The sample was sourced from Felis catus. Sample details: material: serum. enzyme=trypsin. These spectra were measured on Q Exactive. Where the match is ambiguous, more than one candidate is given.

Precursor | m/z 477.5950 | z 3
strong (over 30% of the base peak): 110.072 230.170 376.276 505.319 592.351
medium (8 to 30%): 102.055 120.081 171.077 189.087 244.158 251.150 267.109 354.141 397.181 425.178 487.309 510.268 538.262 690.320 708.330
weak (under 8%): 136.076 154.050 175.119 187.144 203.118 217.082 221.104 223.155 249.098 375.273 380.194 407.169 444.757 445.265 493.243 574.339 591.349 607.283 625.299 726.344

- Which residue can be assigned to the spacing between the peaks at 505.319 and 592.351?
  Gap 87.032: serine (S), residue mass 87.032.

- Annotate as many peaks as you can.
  {"376.276": "y1 +K[TMT6plex]", "505.319": "y2 +E", "592.351": "y3 +S", "425.178": "b4", "538.262": "b5 +L", "625.299": "b6 +S", "726.344": "b7 +T", "487.309": "y2-H2O", "244.158": "y2-H2O^2", "574.339": "y3-H2O", "407.169": "b4-H2O", "607.283": "b6-H2O", "708.330": "b7-H2O", "397.181": "a4", "510.268": "a5", "171.077": "internal-ST-H2O", "189.087": "internal-ST", "217.082": "internal-SE", "223.155": "internal-HL-CO", "249.098": "internal-EH-H2O", "251.150": "internal-HL", "267.109": "internal-EH", "354.141": "internal-SEH", "380.194": "internal-EHL", "102.055": "immonium E", "110.072": "immonium H", "230.170": "tag ion"}

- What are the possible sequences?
  ASEHLSTLSEK[TMT6plex] [0.99]

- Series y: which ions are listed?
  y1, y2 and y3.